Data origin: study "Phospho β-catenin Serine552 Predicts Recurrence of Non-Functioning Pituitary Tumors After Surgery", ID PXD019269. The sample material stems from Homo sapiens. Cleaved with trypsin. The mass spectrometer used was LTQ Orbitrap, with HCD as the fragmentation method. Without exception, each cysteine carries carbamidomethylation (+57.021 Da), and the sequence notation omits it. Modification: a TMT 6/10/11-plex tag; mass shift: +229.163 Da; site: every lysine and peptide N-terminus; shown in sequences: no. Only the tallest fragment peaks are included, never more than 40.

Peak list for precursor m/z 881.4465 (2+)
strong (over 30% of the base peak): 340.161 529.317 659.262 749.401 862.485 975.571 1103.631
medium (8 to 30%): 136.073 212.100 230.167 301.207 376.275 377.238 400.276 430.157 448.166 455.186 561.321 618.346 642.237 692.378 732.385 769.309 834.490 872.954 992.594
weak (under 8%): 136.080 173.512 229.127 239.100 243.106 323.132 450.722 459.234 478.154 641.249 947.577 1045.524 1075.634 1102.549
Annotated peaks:
y4 448.166
y6 +PN 659.262
b1 +A 301.207
b2 +V 400.276
b3 +E 529.317
b4 +Y 692.378
b5 +G 749.401
b6 +L 862.485
b7 +I 975.571
b8 +Q 1103.631
y4-H2O 430.157
y6-H2O 641.249
y6-NH3 642.237
y7-H2O 769.309
a6 834.490
a7 947.577
a8 1075.634
int(NQ) 243.106
int(QPN) 340.161
int(PNQD) 455.186
Imm-Y 136.073
Top hit: AVEYGLIQPNQDGE, very high, 99%
Calculated mass: 1760.8784 Da; Backbone bonds with an ion: 9 of 13; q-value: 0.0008; Organism: Homo sapiens; Measured neutral mass: 1760.878 Da